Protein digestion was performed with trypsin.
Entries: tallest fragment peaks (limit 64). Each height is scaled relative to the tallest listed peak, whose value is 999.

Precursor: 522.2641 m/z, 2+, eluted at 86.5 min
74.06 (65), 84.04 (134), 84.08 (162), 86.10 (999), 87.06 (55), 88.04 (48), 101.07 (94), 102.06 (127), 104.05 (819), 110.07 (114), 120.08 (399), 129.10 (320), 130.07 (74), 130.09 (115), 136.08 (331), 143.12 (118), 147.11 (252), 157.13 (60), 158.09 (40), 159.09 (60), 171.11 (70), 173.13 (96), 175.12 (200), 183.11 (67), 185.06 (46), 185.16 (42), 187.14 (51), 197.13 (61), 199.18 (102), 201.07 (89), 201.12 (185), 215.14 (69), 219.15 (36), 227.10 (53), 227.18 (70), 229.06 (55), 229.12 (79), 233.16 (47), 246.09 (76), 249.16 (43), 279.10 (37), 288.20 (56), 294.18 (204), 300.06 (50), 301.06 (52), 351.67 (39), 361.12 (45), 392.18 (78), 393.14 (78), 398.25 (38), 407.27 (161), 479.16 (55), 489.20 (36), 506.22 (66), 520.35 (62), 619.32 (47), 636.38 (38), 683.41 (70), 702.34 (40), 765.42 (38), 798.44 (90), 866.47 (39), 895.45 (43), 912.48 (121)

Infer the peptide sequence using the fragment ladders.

The precursor has m/z 522.2641 and charge 2+, which gives a neutral mass of 1042.514 Da.

Starting from water plus a proton (19.018), the y series reads from the C-terminus:
y1 147.11: +128.09 = K
y2 294.18: +147.07 = F
y3 407.27: +113.09 = L/I
y4 520.35: +113.08 = L/I
y5 683.41: +163.06 = Y
y6 798.44: +115.03 = D
y7 912.48: +114.04 = N
Last y ion to MH+: 131.04 = M

Stepping through the b ions from the N-terminus, beginning from a proton (1.007):
b2 246.09: +245.08 = maybe M + N; order not shown
b3 361.12: +115.03 = D

Record: peptide MNDYILFK, matched; mass 1042.516 Da, calculated. The ladders do not distinguish L from I.

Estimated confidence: confident
Peak annotations: 84.08 [Imm-K-NH3] | 86.10 [Imm-L/I] | 87.06 [Imm-N] | 88.04 [Imm-D] | 104.05 [Imm-M] | 120.08 [Imm-F] | 129.10 [y1-H2O] | 130.09 [y1-NH3] | 136.08 [Imm-Y] | 147.11 [y1] | 199.18 [internal-IL-CO] | 227.18 [internal-IL] | 229.06 [b2-NH3] | 246.09 [b2] | 279.10 [internal-DY] | 294.18 [y2] | 361.12 [b3] | 392.18 [internal-DYI] | 407.27 [y3] | 506.22 [internal-NDYI] | 520.35 [y4] | 683.41 [y5] | 798.44 [y6] | 895.45 [y7-NH3] | 912.48 [y7]